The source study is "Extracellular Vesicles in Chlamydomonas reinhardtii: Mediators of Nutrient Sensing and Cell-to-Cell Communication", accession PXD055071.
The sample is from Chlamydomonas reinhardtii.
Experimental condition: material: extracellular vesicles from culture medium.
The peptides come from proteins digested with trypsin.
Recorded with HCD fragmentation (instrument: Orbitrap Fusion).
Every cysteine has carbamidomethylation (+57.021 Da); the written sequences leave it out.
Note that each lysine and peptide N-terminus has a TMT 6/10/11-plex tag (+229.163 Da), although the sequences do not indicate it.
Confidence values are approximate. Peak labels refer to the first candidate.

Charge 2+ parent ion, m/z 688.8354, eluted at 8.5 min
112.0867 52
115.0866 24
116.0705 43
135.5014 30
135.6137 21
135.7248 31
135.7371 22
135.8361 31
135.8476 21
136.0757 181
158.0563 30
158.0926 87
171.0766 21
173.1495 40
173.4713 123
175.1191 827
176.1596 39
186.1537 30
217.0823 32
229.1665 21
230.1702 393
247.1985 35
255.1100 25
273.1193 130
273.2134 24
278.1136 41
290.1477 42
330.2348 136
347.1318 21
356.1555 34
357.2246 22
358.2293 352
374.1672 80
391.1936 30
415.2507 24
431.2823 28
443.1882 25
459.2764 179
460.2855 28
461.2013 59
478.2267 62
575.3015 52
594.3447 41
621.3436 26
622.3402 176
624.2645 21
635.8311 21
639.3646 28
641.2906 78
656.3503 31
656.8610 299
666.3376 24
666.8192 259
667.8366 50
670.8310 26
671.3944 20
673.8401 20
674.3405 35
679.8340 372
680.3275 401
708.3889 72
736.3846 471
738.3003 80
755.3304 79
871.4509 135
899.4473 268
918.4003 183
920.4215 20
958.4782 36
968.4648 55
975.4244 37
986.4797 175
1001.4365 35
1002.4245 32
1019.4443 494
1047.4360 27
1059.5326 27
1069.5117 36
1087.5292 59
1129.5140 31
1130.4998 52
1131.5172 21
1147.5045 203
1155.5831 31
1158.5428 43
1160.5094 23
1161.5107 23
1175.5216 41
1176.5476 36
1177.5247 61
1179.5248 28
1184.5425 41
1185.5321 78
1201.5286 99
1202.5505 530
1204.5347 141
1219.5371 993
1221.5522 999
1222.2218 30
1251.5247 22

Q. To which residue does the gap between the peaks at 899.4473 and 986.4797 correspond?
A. The separation is 87.0324, consistent with serine (S) at residue mass 87.0320.

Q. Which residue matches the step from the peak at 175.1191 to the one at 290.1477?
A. Here the gap is 115.0286, a match for aspartate (D) with its residue mass of 115.0269.

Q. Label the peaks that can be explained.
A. 175.12 y1 +R, 290.15 y2 +D, 391.19 y3 +T, 478.23 y4 +S, 641.29 y5 +Y, 755.33 y6 +N, 918.40 y7 +Y, 1019.44 y8 +T, 358.23 b1 +Q, 459.28 b2 +T, 622.34 b3 +Y, 736.38 b4 +N, 899.45 b5 +Y, 986.48 b6 +S, 1087.53 b7 +T, 1202.55 b8 +D, 158.09 y1-NH3, 273.12 y2-NH3, 374.17 y3-NH3, 461.20 y4-NH3, 624.26 y5-NH3, 738.30 y6-NH3, 1001.44 y8-H2O, 1002.42 y8-NH3, 968.46 b6-H2O, 1069.51 b7-H2O, 1184.54 b8-H2O, 1185.53 b8-NH3, 330.23 a1, 431.28 a2, 594.34 a3, 708.39 a4, 871.45 a5, 958.48 a6, 1059.53 a7, 679.83 precursor-H2O²⁺, 680.33 precursor-NH3²⁺, 217.08 internal TD, 278.11 internal YN, 112.09 imm(R-NH3), 136.08 imm(Y), 230.17 intact tag

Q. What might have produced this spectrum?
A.
* QTYNYSTDR: very high, 99%

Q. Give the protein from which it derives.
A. Protein kinase domain-containing protein (CHLRE_12g511850v5, A0A2K3D2I5), residues 160 to 168 (not unique: other genes encoding it, 1).

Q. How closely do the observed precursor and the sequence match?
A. Taking 688.8358 as the calculated m/z, the error equals -0.6 ppm.

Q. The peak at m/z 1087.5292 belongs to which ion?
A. At m/z 1087.5292: b7, corresponding to the first 7 residues (QTYNYST), charge 1+.

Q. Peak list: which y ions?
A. y1, y2, y3, y4, y5, y6, y7 and y8.